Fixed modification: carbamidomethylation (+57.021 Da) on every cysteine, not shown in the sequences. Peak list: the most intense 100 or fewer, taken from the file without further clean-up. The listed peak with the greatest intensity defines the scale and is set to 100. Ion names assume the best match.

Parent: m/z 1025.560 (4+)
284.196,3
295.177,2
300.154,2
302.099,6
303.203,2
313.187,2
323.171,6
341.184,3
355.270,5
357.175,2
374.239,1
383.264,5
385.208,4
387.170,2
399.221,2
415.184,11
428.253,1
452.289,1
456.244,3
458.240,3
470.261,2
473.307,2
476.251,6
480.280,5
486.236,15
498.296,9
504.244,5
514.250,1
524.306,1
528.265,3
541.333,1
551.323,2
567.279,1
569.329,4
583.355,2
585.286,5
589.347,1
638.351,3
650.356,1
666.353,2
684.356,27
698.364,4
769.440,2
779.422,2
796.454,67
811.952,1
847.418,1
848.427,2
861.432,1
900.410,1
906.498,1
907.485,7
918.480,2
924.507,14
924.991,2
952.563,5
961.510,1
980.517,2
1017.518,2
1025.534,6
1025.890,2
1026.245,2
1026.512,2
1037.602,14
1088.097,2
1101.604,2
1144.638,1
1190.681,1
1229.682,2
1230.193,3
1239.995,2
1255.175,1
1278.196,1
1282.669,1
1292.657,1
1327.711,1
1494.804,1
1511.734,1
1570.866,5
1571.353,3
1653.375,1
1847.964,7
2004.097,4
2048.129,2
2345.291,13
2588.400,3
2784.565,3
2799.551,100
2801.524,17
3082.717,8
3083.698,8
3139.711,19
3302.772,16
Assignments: 303.203 y3, 374.239 y4, 473.307 y5, 796.454 y8, 924.507 y9, 1037.602 y10, 583.355 y11^2+, 1847.964 y17, 1088.097 y20^2+, 1144.638 y21^2+, 2345.291 y22, 1229.682 y23^2+, 2799.551 y26, 3082.717 y29, 3139.711 y30, 3302.772 y31, 1101.604 y31^3+, 383.264 b4, 498.296 b5, 569.329 b6, 684.356 b7, 1017.518 b10, 906.498 y9-H2O, 907.485 y9-NH3, 480.280 b5-H2O, 551.323 b6-H2O, 666.353 b7-H2O, 779.422 b8-H2O, 1282.669 b13-H2O, 355.270 a4, 541.333 a6, 284.196 int. GLL, 300.154 int. LDA, 302.099 int. DAD, 323.171 int. QPP, 341.184 int. GPSV, 357.175 int. EVAG, 399.221 int. GLLD, 415.184 int. LDAD, 1230.193 y23^2+ iso1, 3083.698 y29 iso1
Putative peptide: VGLLDADIYGPSVPLMLGLKAQPEVENNKIQPPEVAGVK, 99%
Modifications: none
Matched intensity: 73%
Protein: Iron-sulfur cluster carrier protein (NVIE_003770, A0A060HCV6)
Taxon: Nitrososphaera viennensis
Observed mass: 4098.211 Da
Order taken from the database: V1-L4, P11-V13, P14-M16, K20-Q22, P23-N28, P32-E34, G37-K39

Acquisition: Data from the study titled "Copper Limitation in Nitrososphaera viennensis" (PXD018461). Organism: Nitrososphaera viennensis EN76. The sample: strain: EN76; material: cells; treatment: copper limitation (TETA chelator); time: 13 days; extract: TRIzol protein extract. Digestion of the proteins employed trypsin. Instrument of acquisition: Q Exactive Plus. Multiply charged fragments may be listed at their singly charged m/z, since the data were charge-deconvoluted.